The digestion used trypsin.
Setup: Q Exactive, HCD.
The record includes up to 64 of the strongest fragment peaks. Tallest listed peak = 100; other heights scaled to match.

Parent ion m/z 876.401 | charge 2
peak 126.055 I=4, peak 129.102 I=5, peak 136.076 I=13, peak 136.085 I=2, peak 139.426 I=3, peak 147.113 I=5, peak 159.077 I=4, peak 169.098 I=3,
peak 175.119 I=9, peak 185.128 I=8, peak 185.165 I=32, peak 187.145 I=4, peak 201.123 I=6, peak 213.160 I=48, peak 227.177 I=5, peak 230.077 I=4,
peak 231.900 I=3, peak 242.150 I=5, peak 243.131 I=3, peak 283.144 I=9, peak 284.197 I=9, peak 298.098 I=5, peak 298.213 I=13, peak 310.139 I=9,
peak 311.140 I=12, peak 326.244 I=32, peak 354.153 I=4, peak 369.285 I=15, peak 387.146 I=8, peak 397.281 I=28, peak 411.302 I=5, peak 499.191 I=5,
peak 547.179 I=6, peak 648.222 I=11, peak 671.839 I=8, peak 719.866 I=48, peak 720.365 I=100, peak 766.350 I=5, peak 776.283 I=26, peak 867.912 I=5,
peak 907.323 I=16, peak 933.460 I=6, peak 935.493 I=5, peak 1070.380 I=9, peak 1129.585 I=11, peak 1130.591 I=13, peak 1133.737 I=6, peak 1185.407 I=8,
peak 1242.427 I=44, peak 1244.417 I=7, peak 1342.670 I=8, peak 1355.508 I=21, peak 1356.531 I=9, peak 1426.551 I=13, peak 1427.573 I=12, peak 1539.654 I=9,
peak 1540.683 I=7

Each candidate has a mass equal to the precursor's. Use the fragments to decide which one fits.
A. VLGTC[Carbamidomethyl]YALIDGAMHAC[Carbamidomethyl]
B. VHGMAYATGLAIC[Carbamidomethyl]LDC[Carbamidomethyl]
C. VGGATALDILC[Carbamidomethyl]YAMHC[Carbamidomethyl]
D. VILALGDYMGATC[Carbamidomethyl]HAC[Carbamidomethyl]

Chosen: D (VILALGDYMGATC[Carbamidomethyl]HAC[Carbamidomethyl]). Matched b and y ions per candidate: 3 for A, 0 for B, 0 for C and 14 for D.

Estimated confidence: very high
Identified fragments:
  136.08 immonium Y
  185.13 internal LA
  185.17 a2
  213.16 b2
  227.18 internal IL
  242.15 internal ALG
  298.10 internal C[Carbamidomethyl]H
  298.21 internal ILA
  326.24 b3
  369.29 a4
  387.15 y3
  397.28 b4
  547.18 y4
  648.22 y5
  776.28 y7
  907.32 y8
  1070.38 y9
  1185.41 y10
  1242.43 y11
  1355.51 y12
  1426.55 y13
  1539.65 y14